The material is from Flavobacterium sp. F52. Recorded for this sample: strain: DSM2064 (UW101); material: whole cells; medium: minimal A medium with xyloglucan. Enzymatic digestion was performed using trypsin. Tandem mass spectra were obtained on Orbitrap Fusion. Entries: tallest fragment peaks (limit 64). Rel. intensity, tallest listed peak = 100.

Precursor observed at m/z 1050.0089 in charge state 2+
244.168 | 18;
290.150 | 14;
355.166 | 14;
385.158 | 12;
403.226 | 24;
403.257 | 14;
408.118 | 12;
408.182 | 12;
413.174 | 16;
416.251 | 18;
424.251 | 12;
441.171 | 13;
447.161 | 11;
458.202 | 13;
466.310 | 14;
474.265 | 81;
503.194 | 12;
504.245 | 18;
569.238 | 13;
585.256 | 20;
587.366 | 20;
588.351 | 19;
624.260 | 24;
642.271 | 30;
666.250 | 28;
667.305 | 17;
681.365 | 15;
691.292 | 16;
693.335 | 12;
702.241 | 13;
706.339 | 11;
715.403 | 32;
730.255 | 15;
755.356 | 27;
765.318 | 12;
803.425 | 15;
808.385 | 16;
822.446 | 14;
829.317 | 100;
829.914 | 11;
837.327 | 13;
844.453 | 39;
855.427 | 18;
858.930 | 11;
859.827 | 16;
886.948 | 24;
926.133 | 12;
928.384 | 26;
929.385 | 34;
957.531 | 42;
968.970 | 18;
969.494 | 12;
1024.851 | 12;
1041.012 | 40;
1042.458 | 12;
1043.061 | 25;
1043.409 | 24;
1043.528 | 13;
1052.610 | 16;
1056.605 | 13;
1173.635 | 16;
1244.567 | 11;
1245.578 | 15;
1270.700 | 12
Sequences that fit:
- YYGGC[+57.0215]EVVDVIEQIAIDR (confidence 99%)
Formula: C92H143N23O31S
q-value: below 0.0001
Precursor neutral mass: 2098.003 Da
Fragment assignments:
829.32	b7
474.27	y4
957.53	y8
1041.01	precursor-H2O(2+)
844.45	y7
715.40	y6
928.38	b8
403.23	y3
1043.41	b9
886.95	y16(2+)
730.26	b6
290.15	y2
441.17	b4
1056.61	y9
1270.70	y11
829.91	y14(2+)